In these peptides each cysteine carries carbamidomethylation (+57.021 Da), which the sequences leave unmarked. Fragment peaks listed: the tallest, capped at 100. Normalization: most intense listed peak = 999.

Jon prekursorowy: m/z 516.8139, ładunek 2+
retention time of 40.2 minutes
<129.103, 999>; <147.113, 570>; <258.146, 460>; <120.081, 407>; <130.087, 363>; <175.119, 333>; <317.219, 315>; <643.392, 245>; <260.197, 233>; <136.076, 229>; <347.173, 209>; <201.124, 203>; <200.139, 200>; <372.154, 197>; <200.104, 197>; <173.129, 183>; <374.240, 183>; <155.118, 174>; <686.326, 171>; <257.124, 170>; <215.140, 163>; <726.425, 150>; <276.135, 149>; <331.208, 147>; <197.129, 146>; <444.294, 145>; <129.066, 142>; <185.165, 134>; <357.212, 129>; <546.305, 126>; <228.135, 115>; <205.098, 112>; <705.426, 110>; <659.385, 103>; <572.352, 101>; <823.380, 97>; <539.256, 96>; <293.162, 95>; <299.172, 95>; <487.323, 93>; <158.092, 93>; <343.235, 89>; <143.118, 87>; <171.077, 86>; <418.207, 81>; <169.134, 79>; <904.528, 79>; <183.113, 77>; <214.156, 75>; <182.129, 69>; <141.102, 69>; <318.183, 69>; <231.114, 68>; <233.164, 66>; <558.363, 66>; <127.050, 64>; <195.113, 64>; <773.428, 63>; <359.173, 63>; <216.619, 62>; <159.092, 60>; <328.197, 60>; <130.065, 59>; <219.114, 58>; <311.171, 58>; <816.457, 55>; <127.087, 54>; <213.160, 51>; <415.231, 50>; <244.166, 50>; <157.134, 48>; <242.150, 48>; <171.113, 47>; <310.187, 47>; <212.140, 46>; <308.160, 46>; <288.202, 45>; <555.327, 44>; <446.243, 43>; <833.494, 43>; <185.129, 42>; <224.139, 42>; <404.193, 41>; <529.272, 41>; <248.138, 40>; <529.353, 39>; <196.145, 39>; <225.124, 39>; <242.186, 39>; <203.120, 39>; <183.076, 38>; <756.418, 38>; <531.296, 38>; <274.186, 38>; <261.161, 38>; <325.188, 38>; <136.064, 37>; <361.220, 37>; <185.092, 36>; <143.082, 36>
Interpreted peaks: 147.11 [y1], 260.20 [y2], 374.24 [y3], 487.32 [y4], 244.17 [y4++], 558.36 [y5], 705.43 [y6], 833.49 [y7], 904.53 [y8], 200.14 [b2], 328.20 [b3], 546.31 [b5], 659.39 [b6], 773.43 [b7], 129.10 [y1-H2O], 130.09 [y1-NH3], 242.19 [y2-H2O], 357.21 [y3-NH3], 816.46 [y7-NH3], 182.13 [b2-H2O], 183.11 [b2-NH3], 310.19 [b3-H2O], 311.17 [b3-NH3], 529.27 [b5-NH3], 756.42 [b7-NH3], 299.17 [int(AIN)], 347.17 [int(AQF)], 418.21 [int(AQFA)], 446.24 [int(FAIN)], 120.08 [imm F]
ID: KAQFAINLK
Conf.: very high
PTMs: none; Molecular formula: C48H81N13O12; Calculated mass: 1031.6128 Da; Precursor error: +0.5 ppm; Backbone bonds with an ion: 8 of 8; Taxon: Proteus mirabilis; Measured neutral mass: 1031.613 Da
Probable second peptide in the scan: ELM(ox)AQLGVR/2 at m/z 516.78, with 175.12 [y1], 274.19 [y2], 331.21 [y3], 444.29 [y4], 572.35 [y5], 643.39 [y6]

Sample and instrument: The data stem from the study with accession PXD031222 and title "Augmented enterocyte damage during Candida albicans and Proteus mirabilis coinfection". Species listed for the study: Candida albicans and Proteus mirabilis HI4320. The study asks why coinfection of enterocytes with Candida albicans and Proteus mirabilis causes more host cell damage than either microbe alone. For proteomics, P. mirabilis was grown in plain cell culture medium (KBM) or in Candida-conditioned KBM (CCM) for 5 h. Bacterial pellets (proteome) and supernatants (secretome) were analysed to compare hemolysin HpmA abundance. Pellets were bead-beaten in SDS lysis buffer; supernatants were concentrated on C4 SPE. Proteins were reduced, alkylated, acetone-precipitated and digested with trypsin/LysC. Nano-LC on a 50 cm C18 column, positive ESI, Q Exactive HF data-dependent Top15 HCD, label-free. Conditions of this sample: strain: HI4320; medium: KBM cell culture medium; treatment: none (unconditioned medium); time: 5 h. The peptides come from proteins digested with trypsin. Instrument | Q Exactive HF.